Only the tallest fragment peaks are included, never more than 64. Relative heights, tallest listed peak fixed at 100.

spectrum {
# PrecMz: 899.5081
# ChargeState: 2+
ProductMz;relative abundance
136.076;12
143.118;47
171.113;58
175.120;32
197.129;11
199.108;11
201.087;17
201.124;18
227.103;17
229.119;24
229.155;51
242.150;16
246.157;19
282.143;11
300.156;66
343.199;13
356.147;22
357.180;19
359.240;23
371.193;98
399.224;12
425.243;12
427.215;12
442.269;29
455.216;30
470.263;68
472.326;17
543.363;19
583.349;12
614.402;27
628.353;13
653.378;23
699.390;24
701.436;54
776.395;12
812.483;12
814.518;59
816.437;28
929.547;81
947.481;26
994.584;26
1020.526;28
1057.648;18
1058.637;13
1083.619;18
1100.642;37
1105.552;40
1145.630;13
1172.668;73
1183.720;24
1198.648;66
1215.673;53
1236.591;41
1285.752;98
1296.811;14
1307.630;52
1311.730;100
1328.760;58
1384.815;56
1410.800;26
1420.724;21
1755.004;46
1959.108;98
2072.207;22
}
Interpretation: GIEAVIDK[+43.0058]DLSAALLAR (90%)
Mods: carbamylation on K8
Chemical formula: C78H136N22O26
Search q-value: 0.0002
Residues the ladder does not order: G1-I2
What each peak is: a2 = 143.118; b2 = 171.113; y1 = 175.120; internal-EA = 201.087; internal-LS = 201.124; internal-ID = 229.119; y2 = 246.157; b3-18 = 282.143; b3 = 300.156; a4 = 343.199; y3 = 359.240; b4 = 371.193; internal-AVID = 399.224; a5 = 442.269; b5 = 470.263; y4 = 472.326; y5 = 543.363; b6 = 583.349; y6 = 614.402; y7 = 701.436; y8 = 814.518; y9 = 929.547; y10-17 = 1083.619; y10 = 1100.642; y11-17 = 1198.648; y11 = 1215.673; y12-17 = 1311.730; y12 = 1328.760; y13-17 = 1410.800

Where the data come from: Organism(s): Enterobacter cloacae. The sample: strain: ATCC 23355; material: cell lysate; extract: streptavidin enrichment of click-labelled proteins. Cleaved with trypsin. Acquisition instrument: Q Exactive Plus. The software merged each recognised isotope cluster into one peak at charge 1.